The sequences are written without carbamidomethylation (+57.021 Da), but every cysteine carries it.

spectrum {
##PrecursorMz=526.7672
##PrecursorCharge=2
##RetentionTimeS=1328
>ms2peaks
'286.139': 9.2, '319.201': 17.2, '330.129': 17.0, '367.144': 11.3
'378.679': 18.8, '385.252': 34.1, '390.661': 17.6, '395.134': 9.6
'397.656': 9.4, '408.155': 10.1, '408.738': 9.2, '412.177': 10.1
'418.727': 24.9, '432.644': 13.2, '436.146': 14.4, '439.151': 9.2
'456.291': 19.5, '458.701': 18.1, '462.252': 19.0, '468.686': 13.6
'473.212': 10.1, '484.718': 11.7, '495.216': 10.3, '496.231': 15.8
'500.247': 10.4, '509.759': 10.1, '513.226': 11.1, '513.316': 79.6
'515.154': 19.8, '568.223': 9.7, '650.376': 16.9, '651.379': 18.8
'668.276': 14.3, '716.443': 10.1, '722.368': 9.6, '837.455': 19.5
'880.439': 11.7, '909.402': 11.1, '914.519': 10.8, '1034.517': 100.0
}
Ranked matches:
1) ESWHGAPLR - 0.99
Molecular formula: C47H69N15O13 | Precursor error: -0.1 ppm | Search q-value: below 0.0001 | Residues the ladder does not order: P7-R9
Peak assignments:
mz,ion
385.25,y3
418.73,y7++
456.29,y4
462.25,y8++
513.32,y5
650.38,y6
668.28,b6

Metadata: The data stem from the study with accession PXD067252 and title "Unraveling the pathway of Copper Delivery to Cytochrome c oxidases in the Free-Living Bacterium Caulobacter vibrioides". Sample organism: Caulobacter vibrioides NA1000. The sample: strain: NA1000; material: whole cells. Cleaved with trypsin. Measurements were performed with timsTOF Pro as the instrument.